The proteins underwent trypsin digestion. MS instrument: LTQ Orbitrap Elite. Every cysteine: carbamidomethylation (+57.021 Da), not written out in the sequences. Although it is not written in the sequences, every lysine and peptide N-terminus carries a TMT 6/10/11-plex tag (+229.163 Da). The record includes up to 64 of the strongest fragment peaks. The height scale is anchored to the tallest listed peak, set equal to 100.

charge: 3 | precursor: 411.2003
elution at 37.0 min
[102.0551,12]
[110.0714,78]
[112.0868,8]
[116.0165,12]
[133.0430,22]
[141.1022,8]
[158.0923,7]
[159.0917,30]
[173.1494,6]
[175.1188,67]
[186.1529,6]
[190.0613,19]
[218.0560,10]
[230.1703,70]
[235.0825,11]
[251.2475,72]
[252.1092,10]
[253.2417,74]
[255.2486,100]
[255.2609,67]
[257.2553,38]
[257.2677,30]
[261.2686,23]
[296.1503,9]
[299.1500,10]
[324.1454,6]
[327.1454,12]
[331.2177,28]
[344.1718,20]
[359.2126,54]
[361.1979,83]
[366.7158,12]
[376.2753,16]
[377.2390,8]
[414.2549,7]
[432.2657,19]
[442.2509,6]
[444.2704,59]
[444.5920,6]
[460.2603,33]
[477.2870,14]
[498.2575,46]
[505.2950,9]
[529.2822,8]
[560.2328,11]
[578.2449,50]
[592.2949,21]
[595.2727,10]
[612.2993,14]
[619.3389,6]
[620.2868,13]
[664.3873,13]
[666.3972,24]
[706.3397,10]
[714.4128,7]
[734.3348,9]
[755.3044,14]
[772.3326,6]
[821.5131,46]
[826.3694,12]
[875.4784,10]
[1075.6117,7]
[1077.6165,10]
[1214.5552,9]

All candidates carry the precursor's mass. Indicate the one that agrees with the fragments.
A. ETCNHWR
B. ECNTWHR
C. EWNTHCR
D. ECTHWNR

The peptide is ETCNHWR (A). Looking at matched b and y ions, we get 9 for A, 4 for B, 2 for C and 4 for D.

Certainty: firm
Peak annotations:
immonium E	102.06
immonium H	110.07
immonium R-NH3	112.09
immonium C(cam)	133.04
y1-NH3	158.09
immonium W	159.09
y1	175.12
intact tag	230.17
a1	331.22
y2-NH3	344.17
b1	359.21
y2	361.20
a2	432.27
b2-H2O	442.25
b2	460.26
y3	498.26
a3	592.29
y4-NH3	595.27
y4	612.30
b3	620.29
a4	706.34
b4	734.33
y5-NH3	755.30
y5	772.33